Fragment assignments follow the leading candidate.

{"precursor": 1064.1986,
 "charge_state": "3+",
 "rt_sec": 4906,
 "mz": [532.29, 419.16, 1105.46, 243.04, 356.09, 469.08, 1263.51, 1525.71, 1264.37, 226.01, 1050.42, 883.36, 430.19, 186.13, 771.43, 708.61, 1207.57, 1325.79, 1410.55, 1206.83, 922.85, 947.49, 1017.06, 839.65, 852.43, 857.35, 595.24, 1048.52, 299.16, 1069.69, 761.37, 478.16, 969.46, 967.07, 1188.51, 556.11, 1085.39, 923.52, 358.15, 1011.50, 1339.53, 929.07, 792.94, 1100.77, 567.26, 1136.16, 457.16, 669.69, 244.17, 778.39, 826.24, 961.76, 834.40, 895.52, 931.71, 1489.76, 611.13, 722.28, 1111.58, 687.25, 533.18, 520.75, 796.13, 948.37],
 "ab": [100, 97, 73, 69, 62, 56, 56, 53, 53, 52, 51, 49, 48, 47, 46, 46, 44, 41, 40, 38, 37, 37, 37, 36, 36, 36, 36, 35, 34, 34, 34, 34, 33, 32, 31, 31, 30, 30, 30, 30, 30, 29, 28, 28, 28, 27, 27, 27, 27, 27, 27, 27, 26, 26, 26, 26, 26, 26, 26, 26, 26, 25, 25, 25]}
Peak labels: 419.16 -> y3 +PFR, 532.29 -> y4 +I, 761.37 -> y7 +GGD, 947.49 -> y9 +GE, 1048.52 -> y10 +T, 1105.46 -> y11 +G, 1263.51 -> y13 +GT, 1410.55 -> y14 +F, 1525.71 -> y15 +D, 243.04 -> b2 +[Carbamidomethyl]-AN, 356.09 -> b3 +L, 469.08 -> b4 +L, 556.11 -> b5 +S, 857.35 -> b8 +PFG, 687.25 -> y6-NH3, 226.01 -> b2-NH3, 533.18 -> y4 M+1, 948.37 -> y9 M+1, 1264.37 -> y13 M+1
Peptide: [Carbamidomethyl]-ANLLSPFGKNPELQVDFGTGTGEGGDIPFR [fair]
Neutral mass: 3189.574 Da

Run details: The digestion used trypsin. Fragmentation = HCD. The fragment scans are low resolution (about ±0.5 m/z).